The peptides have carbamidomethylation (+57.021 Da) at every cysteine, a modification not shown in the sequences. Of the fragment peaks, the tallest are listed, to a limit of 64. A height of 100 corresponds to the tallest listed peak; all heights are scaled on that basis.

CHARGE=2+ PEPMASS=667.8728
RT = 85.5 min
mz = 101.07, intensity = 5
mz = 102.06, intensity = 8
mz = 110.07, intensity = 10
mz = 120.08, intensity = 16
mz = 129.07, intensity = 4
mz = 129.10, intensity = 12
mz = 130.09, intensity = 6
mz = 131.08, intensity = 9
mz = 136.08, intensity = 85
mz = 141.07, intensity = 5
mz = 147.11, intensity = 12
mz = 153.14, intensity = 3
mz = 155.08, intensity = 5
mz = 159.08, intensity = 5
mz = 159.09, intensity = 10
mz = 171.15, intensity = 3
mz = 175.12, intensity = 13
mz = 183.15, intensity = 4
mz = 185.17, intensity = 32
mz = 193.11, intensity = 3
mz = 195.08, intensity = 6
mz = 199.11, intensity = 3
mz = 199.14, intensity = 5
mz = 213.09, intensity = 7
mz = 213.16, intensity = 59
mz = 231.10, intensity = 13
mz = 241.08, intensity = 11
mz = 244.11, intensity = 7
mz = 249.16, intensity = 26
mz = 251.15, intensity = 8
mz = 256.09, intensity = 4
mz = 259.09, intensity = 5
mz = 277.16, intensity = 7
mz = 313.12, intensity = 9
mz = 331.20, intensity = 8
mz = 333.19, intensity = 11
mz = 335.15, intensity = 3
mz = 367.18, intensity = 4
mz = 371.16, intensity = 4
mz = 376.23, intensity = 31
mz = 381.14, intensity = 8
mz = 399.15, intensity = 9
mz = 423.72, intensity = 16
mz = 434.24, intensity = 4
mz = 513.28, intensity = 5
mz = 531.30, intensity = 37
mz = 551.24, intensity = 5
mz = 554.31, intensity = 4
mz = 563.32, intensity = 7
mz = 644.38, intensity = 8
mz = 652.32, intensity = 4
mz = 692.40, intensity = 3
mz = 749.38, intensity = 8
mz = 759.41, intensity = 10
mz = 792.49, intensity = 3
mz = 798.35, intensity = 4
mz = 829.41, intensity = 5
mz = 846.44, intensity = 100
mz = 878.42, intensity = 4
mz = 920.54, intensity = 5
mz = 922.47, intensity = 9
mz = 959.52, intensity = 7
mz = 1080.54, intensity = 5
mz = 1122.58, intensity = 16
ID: LVYIPGESSLTR
Probability correct: 99%
Alternative assignments: none
Monoisotopic mass: 1333.7242 Da; Bond coverage: 6 of 11; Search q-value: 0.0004; Protein: Mitofusin (FZO1, Q59P94); Position in protein: 43-54; Precursor neutral mass: 1333.731 Da; Order not shown by the fragments: L1-V2, G6-E7, S8-T11
Peaks accounted for: y1 = 175.12; y5 = 563.32; y7 = 749.38; y8 = 846.44; y8^2 = 423.72; y9 = 959.52; y10 = 1122.58; b2 = 213.16; b3 = 376.23; y8-NH3 = 829.41; a2 = 185.17; int(PG) = 155.08; int(YI-CO) = 249.16; int(YI) = 277.16; int(PGES) = 371.16; imm E = 102.06; imm Y = 136.08

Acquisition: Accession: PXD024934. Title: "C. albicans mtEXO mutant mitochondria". The biological source of the sample is Candida albicans. Sample details: material: isolated mitochondria; extract: FASP trypsin digest. Protein digestion was performed with trypsin. Instrument: LTQ Orbitrap Elite, HCD.